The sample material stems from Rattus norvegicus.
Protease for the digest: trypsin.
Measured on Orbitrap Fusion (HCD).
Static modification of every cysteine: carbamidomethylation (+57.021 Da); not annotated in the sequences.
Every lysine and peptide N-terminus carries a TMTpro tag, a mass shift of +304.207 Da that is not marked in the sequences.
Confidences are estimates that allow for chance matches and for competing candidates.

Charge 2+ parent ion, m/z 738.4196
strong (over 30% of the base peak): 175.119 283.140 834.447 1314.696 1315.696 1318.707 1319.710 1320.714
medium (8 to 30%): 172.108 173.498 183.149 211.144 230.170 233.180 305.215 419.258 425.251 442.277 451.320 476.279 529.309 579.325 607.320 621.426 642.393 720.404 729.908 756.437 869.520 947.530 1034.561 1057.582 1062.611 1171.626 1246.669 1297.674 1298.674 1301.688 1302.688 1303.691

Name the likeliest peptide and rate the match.
1. NGMLNISPIGR	0.99

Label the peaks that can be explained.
{"y1+": 175.119, "tag ion": 305.215, "b1+": 419.258, "y4-NH3+": 425.251, "y4+": 442.277, "b2+": 476.279, "y5+": 529.309, "a3+": 579.325, "b3+": 607.320, "y6+": 642.393, "b4+": 720.404, "p-NH3++": 729.908, "y7+": 756.437, "b5+": 834.447, "y8+": 869.520, "b6+": 947.530, "b7+": 1034.561, "y10+": 1057.582}

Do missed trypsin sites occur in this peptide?
No missed sites.

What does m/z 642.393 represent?
The signal at m/z 642.393 corresponds to y6+, namely the last 6 residues (ISPIGR), charge 1+.

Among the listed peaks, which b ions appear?
b1, b2, b3, b4, b5, b6 and b7.

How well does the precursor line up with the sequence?
From the calculated m/z, 738.4198, an error of -0.3 ppm follows.